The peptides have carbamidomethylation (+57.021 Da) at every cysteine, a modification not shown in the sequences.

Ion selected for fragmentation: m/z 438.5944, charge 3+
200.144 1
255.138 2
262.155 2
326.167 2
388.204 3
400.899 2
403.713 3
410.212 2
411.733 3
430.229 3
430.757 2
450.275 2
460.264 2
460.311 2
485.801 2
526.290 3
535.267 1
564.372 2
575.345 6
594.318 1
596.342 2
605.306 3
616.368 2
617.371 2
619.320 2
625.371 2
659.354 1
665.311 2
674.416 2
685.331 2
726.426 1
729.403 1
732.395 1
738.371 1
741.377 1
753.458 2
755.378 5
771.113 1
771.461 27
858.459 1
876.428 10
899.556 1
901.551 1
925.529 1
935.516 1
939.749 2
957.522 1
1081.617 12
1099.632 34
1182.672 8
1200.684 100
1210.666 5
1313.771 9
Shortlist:
* LTEAKPVDK(+86.04)VK	good, 90%
Theoretical neutral mass: 1312.7602 Da; Error: +0.9 ppm; Bonds covered: 8 of 10; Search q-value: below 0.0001; Species: Mus musculus; Order taken from the database: K9-K11
Marked peaks: b3-18 326.167; y10^3+ 400.899; int TEAK 430.229; y7^2+ 450.275; y3 460.311; y8^2+ 485.801; b5-17 526.290; y4 575.345; y5 674.416; y6-18 753.458; y6 771.461; y7 899.556; y9-18 1081.617; y9 1099.632; y10-18 1182.672; y10 1200.684; p 1313.771

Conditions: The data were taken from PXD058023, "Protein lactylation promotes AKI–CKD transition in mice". In terms of species, the sample is from Mus musculus. Sample conditions: material: kidney. Proteins were digested with trypsin. The instrument used was timsTOF Pro. Peaks come from MaxQuant's processed lists, in which most multiply charged fragments are given as 1+.